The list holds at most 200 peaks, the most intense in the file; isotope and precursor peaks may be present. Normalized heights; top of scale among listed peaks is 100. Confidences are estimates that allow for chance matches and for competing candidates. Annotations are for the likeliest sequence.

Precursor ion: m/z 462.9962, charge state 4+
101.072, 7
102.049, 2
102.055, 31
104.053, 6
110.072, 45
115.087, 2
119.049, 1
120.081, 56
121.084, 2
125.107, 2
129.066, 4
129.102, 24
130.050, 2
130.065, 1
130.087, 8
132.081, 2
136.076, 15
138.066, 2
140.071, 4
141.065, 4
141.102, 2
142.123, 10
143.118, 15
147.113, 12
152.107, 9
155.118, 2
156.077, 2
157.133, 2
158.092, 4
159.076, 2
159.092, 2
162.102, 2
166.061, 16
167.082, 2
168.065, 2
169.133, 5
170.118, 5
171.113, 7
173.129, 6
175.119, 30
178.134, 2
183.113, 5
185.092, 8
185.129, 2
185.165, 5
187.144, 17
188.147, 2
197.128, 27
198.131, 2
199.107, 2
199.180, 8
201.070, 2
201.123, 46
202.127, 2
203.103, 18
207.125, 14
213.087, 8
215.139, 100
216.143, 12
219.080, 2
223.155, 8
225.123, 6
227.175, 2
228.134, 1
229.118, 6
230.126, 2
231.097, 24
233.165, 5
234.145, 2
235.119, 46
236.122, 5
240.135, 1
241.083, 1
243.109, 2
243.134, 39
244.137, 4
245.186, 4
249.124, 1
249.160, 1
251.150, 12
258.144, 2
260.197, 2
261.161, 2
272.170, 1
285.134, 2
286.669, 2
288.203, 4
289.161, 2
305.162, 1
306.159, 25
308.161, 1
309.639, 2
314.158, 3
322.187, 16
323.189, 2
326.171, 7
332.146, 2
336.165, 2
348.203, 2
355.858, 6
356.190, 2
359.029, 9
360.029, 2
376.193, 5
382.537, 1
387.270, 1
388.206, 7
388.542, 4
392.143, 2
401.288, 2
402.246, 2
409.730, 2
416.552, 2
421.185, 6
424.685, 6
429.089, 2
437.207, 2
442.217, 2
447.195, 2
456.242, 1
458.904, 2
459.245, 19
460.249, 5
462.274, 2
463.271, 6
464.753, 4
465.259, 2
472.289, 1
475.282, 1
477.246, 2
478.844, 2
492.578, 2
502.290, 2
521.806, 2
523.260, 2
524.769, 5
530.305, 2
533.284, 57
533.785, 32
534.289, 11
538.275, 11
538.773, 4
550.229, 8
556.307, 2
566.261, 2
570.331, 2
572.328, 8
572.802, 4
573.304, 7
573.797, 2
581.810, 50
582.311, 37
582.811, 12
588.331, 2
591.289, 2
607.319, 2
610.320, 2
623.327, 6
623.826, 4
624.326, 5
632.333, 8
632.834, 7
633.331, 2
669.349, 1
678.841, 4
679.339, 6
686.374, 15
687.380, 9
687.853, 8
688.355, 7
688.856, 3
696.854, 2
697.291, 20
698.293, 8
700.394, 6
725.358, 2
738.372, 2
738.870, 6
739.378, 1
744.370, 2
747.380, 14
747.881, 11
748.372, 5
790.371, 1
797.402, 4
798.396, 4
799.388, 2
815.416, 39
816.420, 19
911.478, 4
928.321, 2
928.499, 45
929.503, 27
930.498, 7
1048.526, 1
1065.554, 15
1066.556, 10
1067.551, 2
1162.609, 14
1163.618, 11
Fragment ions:
102.06  E immonium
110.07  H immonium
120.08  F immonium
121.08  F immonium isotope
158.09  y1-NH3+
171.11  int. TP-CO
175.12  y1+
199.11  int. TP
203.10  int. TE-CO
207.13  int. PH-CO
213.09  int. TE-H2O
215.14  a2+
216.14  a2+ isotope
223.16  int. HL-CO
225.12  b2-H2O+
228.13  int. NL
230.13  y3++
231.10  int. TE
235.12  int. PH
236.12  int. PH isotope
243.13  b2+
244.14  b2+ isotope
251.15  int. HL
285.13  int. HF
286.67  y4++
305.16  y2-NH3+
322.19  y2+
323.19  y2+ isotope
332.15  int. TET
336.17  int. TPH
348.20  int. PHL
355.86  y8+++
356.19  y8+++ isotope
388.21  y9+++
388.54  y9+++ isotope
442.22  y3-NH3+
456.24  y7-NH3++
459.25  y3+
460.25  y3+ isotope
464.75  y7++
465.26  y7++ isotope
477.25  int. PHLE
524.77  y8-NH3++
533.28  y8++
533.79  y8++ isotope
534.29  y8++ 2nd isotope
572.33  y4+
572.80  y9-H2O++
581.81  y9++
582.31  y9++ isotope
582.81  y9++ 2nd isotope
591.29  int. PHLEN
623.33  y10-H2O++
623.83  y10-H2O++ isotope
624.33  y10-H2O++ 2nd isotope
632.33  y10++
632.83  y10++ isotope
633.33  y10++ 2nd isotope
669.35  b6-H2O+
686.37  y5+
687.38  y5+ isotope
687.85  y11-H2O++
688.36  y11-H2O++ isotope
688.86  y11-H2O++ 2nd isotope
696.85  y11++
738.37  y12-H2O++
738.87  y12-NH3++
739.38  y12-NH3++ isotope
747.38  y12++
747.88  y12++ isotope
797.40  y6-H2O+
798.40  y6-NH3+
815.42  y6+
816.42  y6+ isotope
911.48  y7-NH3+
928.50  y7+
929.50  y7+ isotope
930.50  y7+ 2nd isotope
1048.53  y8-NH3+
1065.55  y8+
1066.56  y8+ isotope
1067.55  y8+ 2nd isotope
1162.61  y9+
1163.62  y9+ isotope
Match: LELTETPHLENLHFR
How sure: 0.99
PTMs: none
Molecular formula: C83H129N23O25
Share of listed intensity explained: 66%
Backbone bonds with an ion: 13 of 14
Protein: Female sterile (1) M3 (fs(1)M3, Q9W451)
Protein positions: 957-971
Precursor neutral mass: 1847.956 Da

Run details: Biological source: Drosophila melanogaster. The sample: strain: w1118; material: ovary; genotype: wild type (control); time: 3-5 days old; treatment: Nxf3 immunoprecipitation; extract: anti-Nxf3 immunoprecipitate, on-bead trypsin digest. Proteins were digested with trypsin. Tandem mass spectra were obtained on Q Exactive HF by means of HCD fragmentation.